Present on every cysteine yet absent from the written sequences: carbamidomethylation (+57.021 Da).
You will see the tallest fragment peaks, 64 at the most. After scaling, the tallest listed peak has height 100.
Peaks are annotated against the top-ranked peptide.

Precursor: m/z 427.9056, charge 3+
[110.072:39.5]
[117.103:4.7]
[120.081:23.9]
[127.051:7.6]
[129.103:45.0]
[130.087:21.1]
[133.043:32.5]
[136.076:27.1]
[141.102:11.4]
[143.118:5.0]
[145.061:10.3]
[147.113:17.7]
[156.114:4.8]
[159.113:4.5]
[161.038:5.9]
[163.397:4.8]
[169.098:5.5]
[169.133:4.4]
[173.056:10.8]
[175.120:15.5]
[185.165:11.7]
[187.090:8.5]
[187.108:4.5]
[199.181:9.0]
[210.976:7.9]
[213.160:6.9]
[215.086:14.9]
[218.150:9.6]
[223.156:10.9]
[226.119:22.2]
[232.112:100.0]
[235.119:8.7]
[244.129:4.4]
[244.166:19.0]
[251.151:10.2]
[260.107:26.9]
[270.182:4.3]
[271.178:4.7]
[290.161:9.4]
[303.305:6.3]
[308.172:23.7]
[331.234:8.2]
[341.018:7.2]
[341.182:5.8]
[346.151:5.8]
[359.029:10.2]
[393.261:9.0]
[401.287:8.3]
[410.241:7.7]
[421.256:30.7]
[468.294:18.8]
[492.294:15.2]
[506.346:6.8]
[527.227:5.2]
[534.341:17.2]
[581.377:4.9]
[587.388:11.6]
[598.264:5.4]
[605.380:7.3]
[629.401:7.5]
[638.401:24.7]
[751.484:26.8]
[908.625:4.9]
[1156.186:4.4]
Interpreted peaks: y1 at 147.11, y2 at 218.15, y3 at 331.23, y4 at 468.29, y5 at 581.38, y6 at 638.40, y7 at 751.48, b2 at 173.06, y1-H2O at 129.10, y1-NH3 at 130.09, a2 at 145.06, a3 at 244.13, int. VLG at 270.18, int. GLH at 308.17, int. LGLH at 421.26, immonium H at 110.07, immonium C(cam) at 133.04
Top candidate: DGVCVLGLHLAK, 99%
Monoisotopic mass: 1280.6911 Da | Mass error: +3.0 ppm | Cleavages seen: 8 of 11 | Source protein: Nucleoporin NUP188 (Nup188, Q6ZQH8) | Position in protein: 1280-1291 | Protein's organism: Mus musculus | Observed mass: 1280.695 Da

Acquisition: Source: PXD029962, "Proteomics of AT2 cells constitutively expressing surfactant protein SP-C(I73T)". The biological source of the sample is Mus musculus. Sample conditions: strain: C57BL/6J; material: isolated lung alveolar type 2 cells; genotype: Sftpc I73T knock-in (I73T/CreERT). Proteins were subjected to digestion with trypsin. These are HCD spectra acquired on Q Exactive HF.